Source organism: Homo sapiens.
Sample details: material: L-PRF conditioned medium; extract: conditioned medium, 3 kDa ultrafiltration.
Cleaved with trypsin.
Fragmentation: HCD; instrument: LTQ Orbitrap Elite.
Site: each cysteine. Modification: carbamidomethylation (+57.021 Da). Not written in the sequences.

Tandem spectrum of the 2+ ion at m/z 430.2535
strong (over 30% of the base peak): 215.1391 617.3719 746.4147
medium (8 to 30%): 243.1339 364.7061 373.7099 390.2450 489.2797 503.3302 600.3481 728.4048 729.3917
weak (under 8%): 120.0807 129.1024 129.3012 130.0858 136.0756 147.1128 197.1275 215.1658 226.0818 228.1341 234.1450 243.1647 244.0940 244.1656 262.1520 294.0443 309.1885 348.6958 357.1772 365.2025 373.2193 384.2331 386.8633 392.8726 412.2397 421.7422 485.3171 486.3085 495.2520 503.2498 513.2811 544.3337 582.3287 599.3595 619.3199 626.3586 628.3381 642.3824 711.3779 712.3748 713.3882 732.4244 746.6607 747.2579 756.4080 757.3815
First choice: LENLRSK (prob. 99%)
Mods: none | Monoisotopic mass: 858.4923 Da | Precursor error: +0.2 ppm | Bond coverage: 6 of 6 | Protein: Fibrinogen beta chain (FGB, P02675) | Taxon: Homo sapiens | Observed mass: 858.492 Da | Termini: one end was not made by the enzyme | Residues the ladder does not order: none
Peak identities: 147.1128: y1, 234.1450: y2, 390.2450: y3, 503.3302: y4, 617.3719: y5, 309.1885: y5++, 746.4147: y6, 373.7099: y6++, 243.1339: b2, 357.1772: b3, 626.3586: b5, 713.3882: b6, 129.1024: y1-H2O, 130.0858: y1-NH3, 373.2193: y3-NH3, 485.3171: y4-H2O, 486.3085: y4-NH3, 243.1647: y4-H2O++, 599.3595: y5-H2O, 600.3481: y5-NH3, 728.4048: y6-H2O, 729.3917: y6-NH3, 364.7061: y6-H2O++, 365.2025: y6-NH3++, 215.1391: a2, 421.7422: parent-NH3++, 226.0818: internal-EN-H2O, 228.1341: internal-NL, 244.0940: internal-EN, 384.2331: internal-NLR, 513.2811: internal-ENLR